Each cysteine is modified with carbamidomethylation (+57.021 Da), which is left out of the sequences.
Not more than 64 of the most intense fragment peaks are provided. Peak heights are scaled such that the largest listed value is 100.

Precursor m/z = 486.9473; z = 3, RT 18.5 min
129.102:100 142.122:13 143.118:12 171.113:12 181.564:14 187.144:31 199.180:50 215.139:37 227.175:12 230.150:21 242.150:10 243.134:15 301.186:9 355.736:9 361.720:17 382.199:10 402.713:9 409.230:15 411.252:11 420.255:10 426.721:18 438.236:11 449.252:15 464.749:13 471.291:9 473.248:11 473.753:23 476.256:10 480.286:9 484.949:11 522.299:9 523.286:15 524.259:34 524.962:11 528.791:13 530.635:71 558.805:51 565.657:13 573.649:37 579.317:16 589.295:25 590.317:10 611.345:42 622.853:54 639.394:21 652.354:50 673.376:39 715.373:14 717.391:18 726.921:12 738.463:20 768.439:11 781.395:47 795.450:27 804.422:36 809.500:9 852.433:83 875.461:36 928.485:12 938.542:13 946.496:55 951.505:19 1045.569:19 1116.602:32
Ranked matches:
  ITKAVAASKERN[Deamidated]GL - 95%
Modified residues: deamidation on N12
Elemental formula: C62H111N19O21
Monoisotopic mass: 1457.8202 Da
Error: -0.1 ppm
Share of listed intensity explained: 37%
Cleavages seen: 9 of 13
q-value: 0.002
Organism: Homo sapiens
Order not fixed by the main ion series: E10-L14
What each peak is: 171.113 y2-H2O, 187.144 a2, 215.139 b2, 242.150 internal AVA, 301.186 internal TKA, 402.713 y7^2, 438.236 y8^2, 449.252 y13^3, 464.749 y9-H2O^2, 473.753 y9^2, 523.286 y10^2, 558.805 y11^2, 589.295 y5, 622.853 y12^2, 673.376 y13^2, 717.391 y6, 804.422 y7, 875.461 y8, 928.485 y9-H2O, 946.496 y9, 1045.569 y10, 1116.602 y11

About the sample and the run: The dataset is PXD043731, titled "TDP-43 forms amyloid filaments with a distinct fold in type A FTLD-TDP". This one is from Homo sapiens. The proteins underwent chymotrypsin digestion. Spectra from Orbitrap Eclipse, fragmentation method HCD.